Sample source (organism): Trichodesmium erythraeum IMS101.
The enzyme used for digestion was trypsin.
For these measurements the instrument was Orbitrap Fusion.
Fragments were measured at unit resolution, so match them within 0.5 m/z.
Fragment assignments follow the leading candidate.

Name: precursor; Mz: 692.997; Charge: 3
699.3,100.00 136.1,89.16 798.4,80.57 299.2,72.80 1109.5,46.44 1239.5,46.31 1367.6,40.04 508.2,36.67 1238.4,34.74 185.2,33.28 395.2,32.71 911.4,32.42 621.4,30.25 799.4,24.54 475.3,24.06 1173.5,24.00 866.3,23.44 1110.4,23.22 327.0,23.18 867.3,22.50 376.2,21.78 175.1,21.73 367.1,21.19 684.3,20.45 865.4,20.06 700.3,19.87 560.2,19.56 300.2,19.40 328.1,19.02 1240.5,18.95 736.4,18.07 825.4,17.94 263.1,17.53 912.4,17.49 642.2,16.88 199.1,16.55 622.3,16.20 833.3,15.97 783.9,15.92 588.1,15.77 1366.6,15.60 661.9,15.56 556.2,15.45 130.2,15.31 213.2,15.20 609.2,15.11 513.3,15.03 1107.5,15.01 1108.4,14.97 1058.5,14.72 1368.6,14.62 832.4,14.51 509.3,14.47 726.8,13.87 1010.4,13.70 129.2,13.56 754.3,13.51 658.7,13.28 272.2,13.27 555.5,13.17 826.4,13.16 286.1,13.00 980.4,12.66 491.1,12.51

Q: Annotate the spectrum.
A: Y immonium 136.1; y1 175.1; a2 299.2; b2 327.0; y3 395.2; y4 508.2; y4 M+1 509.3; y9 2+ or y14 3+ 555.5; y5 621.4; y5 M+1 622.3; y11 2+ 684.3; y6 736.4; y13 2+ 783.9; y14 2+ 832.4; y7 865.4; y8 980.4; y9 1109.5; y9 M+1 1110.4; y10 1238.4; y11 1366.6

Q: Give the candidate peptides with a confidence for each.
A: YYSPTVKEEDEDLIYGR
Probability: 99%
Runners-up: n/a